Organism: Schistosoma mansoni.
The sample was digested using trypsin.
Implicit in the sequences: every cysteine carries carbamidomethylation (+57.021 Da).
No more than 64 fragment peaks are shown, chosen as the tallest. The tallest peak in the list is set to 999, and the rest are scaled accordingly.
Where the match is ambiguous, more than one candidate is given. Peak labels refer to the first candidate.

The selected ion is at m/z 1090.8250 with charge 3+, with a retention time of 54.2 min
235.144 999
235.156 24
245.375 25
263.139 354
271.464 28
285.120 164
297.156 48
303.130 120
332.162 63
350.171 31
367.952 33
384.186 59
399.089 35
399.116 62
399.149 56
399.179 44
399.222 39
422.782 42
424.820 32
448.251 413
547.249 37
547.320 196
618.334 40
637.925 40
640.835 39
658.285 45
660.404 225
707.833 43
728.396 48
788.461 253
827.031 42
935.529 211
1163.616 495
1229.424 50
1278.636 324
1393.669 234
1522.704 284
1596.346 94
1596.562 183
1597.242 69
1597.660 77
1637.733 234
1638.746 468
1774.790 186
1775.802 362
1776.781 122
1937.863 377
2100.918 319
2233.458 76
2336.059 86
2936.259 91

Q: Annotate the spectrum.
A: y4 448.251, y5 547.320, y6 660.404, y7 788.461, y8 935.529, y10 1163.616, y11 1278.636, y12 1393.669, y13 1522.704, y14 1637.733, y15 1774.790, y16 1937.863, y17 2100.918, b2 263.139, b3 350.171, b3-H2O 332.162, b5-H2O 547.249, a2 235.144, internal SQS-H2O 285.120, internal SQS 303.130, y15 isotope 1775.802

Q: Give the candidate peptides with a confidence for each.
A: YVSQSVGSQYAYYHDEDDNNFQLVSSVR
Confidence: very high

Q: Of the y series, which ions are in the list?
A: y4, y5, y6, y7, y8, y10, y11, y12, y13, y14, y15, y16 and y17.

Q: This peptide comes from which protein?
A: Eukaryotic translation initiation factor 3 subunit D (A0A5K4F2J9), residues 65 to 92.

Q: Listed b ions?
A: b2 and b3.

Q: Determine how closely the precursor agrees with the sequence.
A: Calculated m/z 1090.8252 implies an error of -0.2 ppm.